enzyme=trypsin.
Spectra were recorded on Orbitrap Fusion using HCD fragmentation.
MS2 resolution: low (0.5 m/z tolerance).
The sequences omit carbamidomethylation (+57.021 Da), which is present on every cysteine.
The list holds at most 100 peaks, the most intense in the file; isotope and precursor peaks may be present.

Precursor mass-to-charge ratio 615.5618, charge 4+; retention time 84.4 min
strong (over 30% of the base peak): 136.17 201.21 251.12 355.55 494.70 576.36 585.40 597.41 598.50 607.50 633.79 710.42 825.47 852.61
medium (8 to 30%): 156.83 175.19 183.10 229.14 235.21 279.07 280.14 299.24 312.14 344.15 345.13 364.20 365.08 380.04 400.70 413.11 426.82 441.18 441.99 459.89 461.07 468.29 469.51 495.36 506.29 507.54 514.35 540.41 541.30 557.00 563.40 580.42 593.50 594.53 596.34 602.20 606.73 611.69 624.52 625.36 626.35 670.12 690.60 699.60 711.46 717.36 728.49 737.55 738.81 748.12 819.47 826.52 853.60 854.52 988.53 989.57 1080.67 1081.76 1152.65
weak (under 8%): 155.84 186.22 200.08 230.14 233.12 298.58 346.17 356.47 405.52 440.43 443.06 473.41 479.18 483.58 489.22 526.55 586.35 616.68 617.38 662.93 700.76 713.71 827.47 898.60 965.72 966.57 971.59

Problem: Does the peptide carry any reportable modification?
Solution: No.

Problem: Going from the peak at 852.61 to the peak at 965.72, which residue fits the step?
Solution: The interval measures 113.11 and matches leucine or isoleucine (L/I), residue mass 113.08.

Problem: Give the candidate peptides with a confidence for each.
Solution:
1. LIHPYLDLDLDYYDLGVEHR (secure, 99%)

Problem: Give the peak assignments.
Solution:
136.17 → imm Y
156.83 → y2++
175.19 → y1
299.24 → y5++
312.14 → y2
364.20 → b3
365.08 → b3 13C
426.82 → b7++
441.18 → y3
483.58 → b8++
494.70 → y8++
540.41 → y4
576.36 → y9++
597.41 → y5 or b10++
624.52 → b5
625.36 → b5 13C
633.79 → y10++
690.60 → y11++
699.60 → y17+++
710.42 → y6
711.46 → y6 13C
737.55 → b6
748.12 → y12++
825.47 → y7
826.52 → y7 13C
852.61 → b7
853.60 → b7 13C
965.72 → b8
971.59 → y8-NH3
988.53 → y8
989.57 → y8 13C
1080.67 → b9
1081.76 → b9 13C

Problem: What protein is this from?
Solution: Isocitrate dehydrogenase [NADP] (icd, A0A1S1P833), residues 30 to 49.